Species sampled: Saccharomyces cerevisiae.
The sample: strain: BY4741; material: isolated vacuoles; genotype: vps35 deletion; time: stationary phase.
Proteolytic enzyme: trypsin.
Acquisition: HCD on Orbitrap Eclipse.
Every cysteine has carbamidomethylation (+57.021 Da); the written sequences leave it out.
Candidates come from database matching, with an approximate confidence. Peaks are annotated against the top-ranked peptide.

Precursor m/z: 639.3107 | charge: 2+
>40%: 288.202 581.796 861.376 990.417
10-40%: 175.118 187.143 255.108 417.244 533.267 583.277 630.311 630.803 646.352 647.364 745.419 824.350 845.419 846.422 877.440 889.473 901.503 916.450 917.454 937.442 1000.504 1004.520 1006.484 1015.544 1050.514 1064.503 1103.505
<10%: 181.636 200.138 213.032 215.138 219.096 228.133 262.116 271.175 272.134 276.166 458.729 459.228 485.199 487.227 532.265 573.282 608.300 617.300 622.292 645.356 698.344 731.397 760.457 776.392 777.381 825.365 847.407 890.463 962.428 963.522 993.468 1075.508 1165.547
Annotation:
- 175.118: y1+
- 255.108: b2-NH3+
- 271.175: y2-NH3+
- 272.134: b2+
- 288.202: y2+
- 417.244: y3+
- 485.199: b4-NH3+
- 532.265: y4+
- 573.282: y9-NH3++
- 581.796: y9++
- 630.311: prec-H2O++
- 630.803: prec-NH3++
- 645.356: y5+
- 776.392: y6+
- 861.376: b7+
- 877.440: y7+
- 990.417: b8+
- 1006.484: y8+
- 1075.508: a9+
- 1103.505: b9+
Suggested sequence: DRETMIDELR (prob. 99%)
Mods: none | Calculated monoisotopic mass: 1276.6082 Da | Precursor mass error: -1.0 ppm | Backbone bonds with an ion: 9 of 9 | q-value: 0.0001 | Protein: Phospholipid-transporting ATPase DNF2 (DNF2, Q12675) | Position in protein: 767-776 | Protein's organism: Saccharomyces cerevisiae | Observed mass: 1276.607 Da | Residues whose order the peaks leave open: none